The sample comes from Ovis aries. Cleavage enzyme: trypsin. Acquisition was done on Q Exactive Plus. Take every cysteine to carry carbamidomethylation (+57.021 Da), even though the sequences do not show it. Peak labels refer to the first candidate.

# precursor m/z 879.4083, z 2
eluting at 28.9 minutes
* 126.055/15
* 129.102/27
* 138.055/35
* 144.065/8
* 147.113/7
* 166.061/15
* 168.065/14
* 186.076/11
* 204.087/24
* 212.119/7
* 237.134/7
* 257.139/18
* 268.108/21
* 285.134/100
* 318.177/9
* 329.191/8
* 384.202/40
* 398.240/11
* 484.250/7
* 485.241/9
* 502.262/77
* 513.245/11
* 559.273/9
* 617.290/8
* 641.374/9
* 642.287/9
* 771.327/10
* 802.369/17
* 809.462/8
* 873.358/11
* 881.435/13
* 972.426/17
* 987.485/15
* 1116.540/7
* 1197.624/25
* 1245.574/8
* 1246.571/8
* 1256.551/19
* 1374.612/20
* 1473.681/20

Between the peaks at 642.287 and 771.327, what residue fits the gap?
That is a gap of 129.040, so it matches glutamate (E) (residue mass 129.043).

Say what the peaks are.
m/z 147.113: y1 +K
m/z 318.177: y3 +GN
m/z 502.262: y5 +PS
m/z 617.290: y6 +D
m/z 802.369: y8 +GQ
m/z 987.485: y10 +GK
m/z 1245.574: y12 +EE
m/z 1374.612: y13 +E
m/z 1473.681: y14 +V
m/z 285.134: b2 +FH
m/z 384.202: b3 +V
m/z 513.245: b4 +E
m/z 642.287: b5 +E
m/z 771.327: b6 +E
m/z 1256.551: b11
m/z 129.102: y1-H2O
m/z 484.250: y5-H2O
m/z 257.139: a2
m/z 237.134: HV internal
m/z 1246.571: y12 M+1

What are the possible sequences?
FHVEEEGKGQDPSGNK (confidence 99%)

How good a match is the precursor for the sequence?
The deviation from the calculated m/z of 879.4081 is +0.2 ppm.

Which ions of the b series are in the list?
b2, b3, b4, b5, b6 and b11.

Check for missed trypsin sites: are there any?
1 missed: after K8.